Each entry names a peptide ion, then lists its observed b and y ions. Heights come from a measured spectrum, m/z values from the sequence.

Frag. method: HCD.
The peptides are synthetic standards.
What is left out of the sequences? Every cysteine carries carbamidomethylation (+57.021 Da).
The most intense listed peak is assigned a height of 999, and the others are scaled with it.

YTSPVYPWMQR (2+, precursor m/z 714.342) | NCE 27
175.119 ... 40 y1; 265.118 ... 90 b2; 303.178 ... 10 y2; 359.179 ... 50 y5++; 434.218 ... 30 y3; 440.710 ... 100 y6++; 538.771 ... 500 y8++; 548.271 ... 40 b5; 582.287 ... 280 y9++; 620.297 ... 30 y4;
711.335 ... 40 b6; 717.350 ... 999 y5; 880.413 ... 609 y6; 979.482 ... 150 y7; 1076.535 ... 579 y8; 1163.567 ... 340 y9; 1264.614 ... 30 y10

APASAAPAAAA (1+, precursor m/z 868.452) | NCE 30
169.097 ... 240 b2; 240.134 ... 500 b3; 327.166 ... 290 b4; 398.203 ... 739 b5; 400.219 ... 290 y5; 469.241 ... 310 b6; 471.256 ... 999 y6; 566.293 ... 190 b7; 637.330 ... 330 b8; 708.367 ... 340 b9

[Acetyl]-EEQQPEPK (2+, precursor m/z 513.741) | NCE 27
147.113 ... 40 y1; 244.166 ... 539 y2; 299.663 ... 20 y5++; 301.103 ... 110 b2; 363.693 ... 60 y6++; 373.208 ... 40 y3; 428.214 ... 140 y7++; 429.162 ... 100 b3; 470.261 ... 999 y4; 557.220 ... 140 b4;
598.320 ... 230 y5; 726.378 ... 250 y6; 855.421 ... 380 y7

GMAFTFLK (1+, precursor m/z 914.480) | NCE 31
147.113 ... 440 y1; 189.069 ... 180 b2; 260.106 ... 879 b3; 260.197 ... 320 y2; 407.175 ... 220 b4; 407.265 ... 999 y3; 508.222 ... 290 b5; 508.313 ... 729 y4; 655.381 ... 270 y5; 726.419 ... 250 y6

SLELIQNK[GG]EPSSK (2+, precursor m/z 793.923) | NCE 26
147.113 ... 80 y1; 201.123 ... 230 b2; 234.145 ... 90 y2; 330.166 ... 719 b3; 418.230 ... 999 y4; 443.250 ... 809 b4; 547.272 ... 230 y5; 556.334 ... 210 b5; 629.344 ... 180 y10++; 693.865 ... 160 y11++;
789.410 ... 230 y6; 903.453 ... 490 y7; 1031.512 ... 909 y8; 1040.573 ... 130 b8; 1144.596 ... 599 y9; 1169.616 ... 290 b9; 1257.680 ... 170 y10; 1386.722 ... 150 y11

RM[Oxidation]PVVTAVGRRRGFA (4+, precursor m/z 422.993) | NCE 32
152.576 ... 30 b2++; 250.636 ... 40 b4++; 304.144 ... 509 b2; 306.851 ... 10 y8+++; 364.212 ... 120 y10+++; 397.235 ... 60 y11+++; 410.238 ... 30 y7++; 450.246 ... 40 y4; 459.773 ... 120 y8++; 462.609 ... 40 y13+++;
495.291 ... 240 y9++; 500.265 ... 270 b4; 545.815 ... 999 y10++; 595.349 ... 669 y11++; 599.333 ... 60 b5; 644.883 ... 40 y12++; 693.410 ... 20 y13++